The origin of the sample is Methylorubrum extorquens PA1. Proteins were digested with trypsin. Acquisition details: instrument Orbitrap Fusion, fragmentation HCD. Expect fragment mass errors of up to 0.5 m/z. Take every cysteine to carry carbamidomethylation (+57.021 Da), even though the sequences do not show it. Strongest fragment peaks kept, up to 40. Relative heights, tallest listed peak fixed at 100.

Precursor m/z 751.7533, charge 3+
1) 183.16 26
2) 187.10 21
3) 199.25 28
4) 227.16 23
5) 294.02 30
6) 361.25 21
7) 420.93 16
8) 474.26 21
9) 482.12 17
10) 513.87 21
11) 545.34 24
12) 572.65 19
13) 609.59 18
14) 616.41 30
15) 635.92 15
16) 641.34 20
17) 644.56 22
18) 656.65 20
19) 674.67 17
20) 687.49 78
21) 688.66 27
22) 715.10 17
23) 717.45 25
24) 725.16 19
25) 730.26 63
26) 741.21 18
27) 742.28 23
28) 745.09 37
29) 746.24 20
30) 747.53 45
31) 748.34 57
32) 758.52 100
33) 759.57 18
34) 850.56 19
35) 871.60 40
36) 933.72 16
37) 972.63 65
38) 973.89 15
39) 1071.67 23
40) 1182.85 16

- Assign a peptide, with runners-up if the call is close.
  IITVNDLMGNPITIAAAAIWR
Match probability: 0.99

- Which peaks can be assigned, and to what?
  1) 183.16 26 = none
2) 187.10 21 = none
3) 199.25 28 = a(2)
4) 227.16 23 = b(2)
5) 294.02 30 = none
6) 361.25 21 = y(2)
7) 420.93 16 = none
8) 474.26 21 = y(3)
9) 482.12 17 = none
10) 513.87 21 = none
11) 545.34 24 = y(4)
12) 572.65 19 = none
13) 609.59 18 = none
14) 616.41 30 = y(5)
15) 635.92 15 = none
16) 641.34 20 = b(12)++
17) 644.56 22 = none
18) 656.65 20 = none
19) 674.67 17 = none
20) 687.49 78 = y(6)
21) 688.66 27 = y(6) iso1
22) 715.10 17 = none
23) 717.45 25 = none
24) 725.16 19 = none
25) 730.26 63 = none
26) 741.21 18 = none
27) 742.28 23 = none
28) 745.09 37 = none
29) 746.24 20 = none
30) 747.53 45 = none
31) 748.34 57 = b(14)++
32) 758.52 100 = y(7)
33) 759.57 18 = y(7) iso1
34) 850.56 19 = none
35) 871.60 40 = y(8)
36) 933.72 16 = none
37) 972.63 65 = y(9)
38) 973.89 15 = none
39) 1071.67 23 = b(10)
40) 1182.85 16 = y(11)

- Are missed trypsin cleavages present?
  No, none.

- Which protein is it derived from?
  SPFH domain-containing protein (KEC54_17270, A0AAX3W9V2), residues 119 to 139 (not unique: other genes encoding it, 2).

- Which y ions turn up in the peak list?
  y2, y3, y4, y5, y6, y7, y8, y9 and y11.